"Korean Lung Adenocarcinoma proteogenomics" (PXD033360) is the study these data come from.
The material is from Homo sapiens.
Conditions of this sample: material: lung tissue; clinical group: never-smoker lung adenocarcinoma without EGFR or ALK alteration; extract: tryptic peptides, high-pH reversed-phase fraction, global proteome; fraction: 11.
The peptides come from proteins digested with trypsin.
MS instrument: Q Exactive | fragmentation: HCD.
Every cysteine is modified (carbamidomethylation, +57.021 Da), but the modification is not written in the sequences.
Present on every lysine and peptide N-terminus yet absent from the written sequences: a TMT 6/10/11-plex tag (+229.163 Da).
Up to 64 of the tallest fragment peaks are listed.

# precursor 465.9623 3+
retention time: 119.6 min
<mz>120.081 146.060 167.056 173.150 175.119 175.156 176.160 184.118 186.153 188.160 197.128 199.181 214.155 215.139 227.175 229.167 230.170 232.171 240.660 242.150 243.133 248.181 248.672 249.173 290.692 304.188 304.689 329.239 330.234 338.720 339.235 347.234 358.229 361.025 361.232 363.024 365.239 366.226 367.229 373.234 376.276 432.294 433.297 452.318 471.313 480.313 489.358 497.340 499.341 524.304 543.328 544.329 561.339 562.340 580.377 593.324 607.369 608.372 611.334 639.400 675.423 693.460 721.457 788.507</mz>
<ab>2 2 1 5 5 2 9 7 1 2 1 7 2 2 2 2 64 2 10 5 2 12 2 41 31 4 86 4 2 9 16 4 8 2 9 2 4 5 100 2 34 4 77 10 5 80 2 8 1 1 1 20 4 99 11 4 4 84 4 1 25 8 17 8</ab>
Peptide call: HLQLIEGK, high, 99%
Modified residues: only the fixed ones
Molecular formula: C58[13C]8H112N14[15N]2O16
Theoretical neutral mass: 1394.8651 Da
Backbone bonds with an ion: 7 of 7
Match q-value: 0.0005
Source protein: Band 4.1-like protein 2 (EPB41L2, O43491)
Protein's organism: Homo sapiens
Neutral mass: 1394.865 Da
Peak labels: 184.118 b(1)(2+); 199.181 int. LI-CO; 214.155 int. LQ-CO; 215.139 int. IE-CO; 227.175 int. LI; 230.170 tag ion; 240.660 b(2)(2+); 242.150 int. LQ; 243.133 int. IE; 304.689 b(3)(2+); 339.235 a(1); 361.232 b(4)(2+); 367.229 b(1); 376.276 y(1); 433.297 y(2); 452.318 a(2); 480.313 b(2); 544.329 y(3)-H2O; 562.340 y(3); 580.377 a(3); 608.372 b(3); 675.423 y(4); 693.460 a(4); 721.457 b(4); 788.507 y(5)